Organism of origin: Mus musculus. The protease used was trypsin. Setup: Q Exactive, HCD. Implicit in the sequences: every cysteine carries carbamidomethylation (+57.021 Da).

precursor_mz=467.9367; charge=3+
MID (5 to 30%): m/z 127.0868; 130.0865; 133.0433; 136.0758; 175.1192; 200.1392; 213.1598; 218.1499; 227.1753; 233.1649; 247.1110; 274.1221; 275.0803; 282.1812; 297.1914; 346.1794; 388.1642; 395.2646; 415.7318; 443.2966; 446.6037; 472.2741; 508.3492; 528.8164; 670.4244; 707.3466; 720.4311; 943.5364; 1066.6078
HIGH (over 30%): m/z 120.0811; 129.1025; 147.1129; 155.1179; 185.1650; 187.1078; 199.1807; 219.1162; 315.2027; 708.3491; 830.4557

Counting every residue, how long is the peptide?
12 amino acid residues.

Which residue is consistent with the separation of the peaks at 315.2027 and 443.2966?
A residue mass of 128.0950, that of lysine (K), matches the observed gap of 128.0939.

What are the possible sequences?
{"M[Oxidation]VVLLCNLKPAK": "very high, 99%"}

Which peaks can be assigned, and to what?
- y1, 147.1129
- y2, 218.1499
- y3, 315.2027
- y4, 443.2966
- y6, 670.4244
- y7, 830.4557
- y7(2+), 415.7318
- y8, 943.5364
- y8(2+), 472.2741
- y9(2+), 528.8164
- b2, 247.1110
- b3, 346.1794
- y1-H2O, 129.1025
- y1-NH3, 130.0865
- y2-H2O, 200.1392
- y3-H2O, 297.1914
- b3-CH4SO, 282.1812
- b4-CH4SO, 395.2646
- b5-CH4SO, 508.3492
- a2, 219.1162
- parent-CH4SO(3+), 446.6037
- internal VL-CO, 185.1650
- internal LL-CO, 199.1807
- internal VL, 213.1598
- internal LL, 227.1753
- internal LC, 274.1221
- internal CN, 275.0803
- internal LCN, 388.1642
- imm(C(cam)), 133.0433

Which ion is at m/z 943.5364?
The peak at m/z 943.5364 comes from y8, that is, the last 8 residues (LCNLKPAK), charge 1+.